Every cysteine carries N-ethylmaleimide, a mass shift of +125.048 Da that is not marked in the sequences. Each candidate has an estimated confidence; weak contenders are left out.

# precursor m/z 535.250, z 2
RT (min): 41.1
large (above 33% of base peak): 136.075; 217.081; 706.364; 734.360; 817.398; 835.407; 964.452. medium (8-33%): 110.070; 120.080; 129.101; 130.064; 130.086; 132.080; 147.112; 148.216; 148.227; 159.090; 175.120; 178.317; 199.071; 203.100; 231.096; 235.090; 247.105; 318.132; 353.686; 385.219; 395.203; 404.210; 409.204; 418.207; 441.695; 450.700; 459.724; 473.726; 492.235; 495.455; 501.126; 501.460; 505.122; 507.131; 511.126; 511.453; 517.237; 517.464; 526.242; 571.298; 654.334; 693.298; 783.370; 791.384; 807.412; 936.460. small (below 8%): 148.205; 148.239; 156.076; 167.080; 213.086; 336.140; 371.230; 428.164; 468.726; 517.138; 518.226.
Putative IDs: {"LRDWYTES": "highly likely, 95%"}
Modified residues: none
Formula: C48H68N12O16
Theoretical neutral mass: 1068.4876 Da
Intensity explained: 59%
Neutral mass: 1068.485 Da
Peak identities: 136.08 is immonium Y, 159.09 is immonium W, 203.10 is TE-CO internal, 213.09 is TE-H2O internal, 217.08 is y2-H2O, 231.10 is TE internal, 235.09 is y2, 318.13 is y3-H2O, 336.14 is y3, 385.22 is b3, 409.20 is b6-H2O(2+), 418.21 is b6(2+), 473.73 is b7-H2O(2+), 526.24 is prec-H2O(2+), 571.30 is b4, 706.36 is a5, 734.36 is b5, 807.41 is a6, 817.40 is b6-H2O, 835.41 is b6, 936.46 is a7, 964.45 is b7

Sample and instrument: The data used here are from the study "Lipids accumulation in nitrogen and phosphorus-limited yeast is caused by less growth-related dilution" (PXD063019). Species in the dataset: Yarrowia lipolytica and Rhodotorula toruloides. Protein cleavage by trypsin. Ion dissociation was performed by HCD.